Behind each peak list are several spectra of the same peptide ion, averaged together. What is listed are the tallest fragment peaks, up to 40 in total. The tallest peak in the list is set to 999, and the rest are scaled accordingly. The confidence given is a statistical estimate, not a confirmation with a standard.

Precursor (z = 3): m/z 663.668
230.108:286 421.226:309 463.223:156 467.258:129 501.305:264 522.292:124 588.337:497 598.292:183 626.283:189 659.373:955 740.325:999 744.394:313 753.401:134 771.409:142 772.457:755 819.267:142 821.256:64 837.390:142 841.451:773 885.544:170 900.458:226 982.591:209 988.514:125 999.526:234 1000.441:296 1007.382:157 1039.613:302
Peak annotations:
501.305 → y_5
588.337 → y_6 +S
659.373 → y_7 +A
772.457 → y_8 +L
885.544 → y_9 +I
982.591 → y_10 +P
1039.613 → y_11 +G
1007.382 → b_10
819.267 → b_8-H2O
Leading candidate: NDMAC(cam)GSTIGPILASGVGIR
Assignment confidence: fairly high, 90%
Modified residues: carbamidomethylation on C5; Formula: C82H141N25O28S2; Matched intensity: 42%

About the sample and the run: Sample: Zea mays. Fragmentation: CID.